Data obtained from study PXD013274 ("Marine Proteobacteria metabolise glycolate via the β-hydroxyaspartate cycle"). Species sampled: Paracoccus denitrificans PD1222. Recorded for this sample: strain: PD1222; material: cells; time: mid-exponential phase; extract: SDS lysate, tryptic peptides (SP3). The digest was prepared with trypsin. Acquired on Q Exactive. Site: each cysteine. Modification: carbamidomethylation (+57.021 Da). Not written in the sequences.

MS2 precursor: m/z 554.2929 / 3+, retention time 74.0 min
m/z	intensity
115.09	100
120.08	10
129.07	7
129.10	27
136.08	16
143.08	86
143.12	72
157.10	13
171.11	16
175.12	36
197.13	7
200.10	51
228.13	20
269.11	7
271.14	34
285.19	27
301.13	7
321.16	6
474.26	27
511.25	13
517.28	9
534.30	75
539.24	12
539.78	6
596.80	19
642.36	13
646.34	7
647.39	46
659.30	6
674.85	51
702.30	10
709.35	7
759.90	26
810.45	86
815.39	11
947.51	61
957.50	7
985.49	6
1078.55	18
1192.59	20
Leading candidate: AAGIGVNMHYLPVYR (secure)
Modified residues: none
Elemental formula: C76H117N21O19S
Calculated monoisotopic mass: 1659.8555 Da
Share of listed intensity explained: 89%
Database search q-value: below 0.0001
From protein: DegT/DnrJ/EryC1/StrS aminotransferase (Pden_3557, A1B7Y3)
Position in protein: 320-334
Order not fixed by the main ion series: P12-Y14
What each peak is:
115.09	100	a2
120.08	10	?
129.07	7	internal AG
129.10	27	internal GV-CO
136.08	16	Imm-Y
143.08	86	b2
143.12	72	internal GI-CO
157.10	13	internal GV
171.11	16	internal GI
175.12	36	y1
197.13	7	internal PV
200.10	51	b3
228.13	20	internal GIG
269.11	7	internal MH
271.14	34	internal GVN
285.19	27	?
301.13	7	internal HY
321.16	6	y2-NH3
474.26	27	y7²⁺
511.25	13	?
517.28	9	y4-NH3
534.30	75	y4
539.24	12	?
539.78	6	y8²⁺
596.80	19	y9²⁺
642.36	13	?
646.34	7	y10²⁺
647.39	46	y5
659.30	6	?
674.85	51	y11²⁺
702.30	10	?
709.35	7	?
759.90	26	y13²⁺
810.45	86	y6
815.39	11	?
947.51	61	y7
957.50	7	?
985.49	6	?
1078.55	18	y8
1192.59	20	y9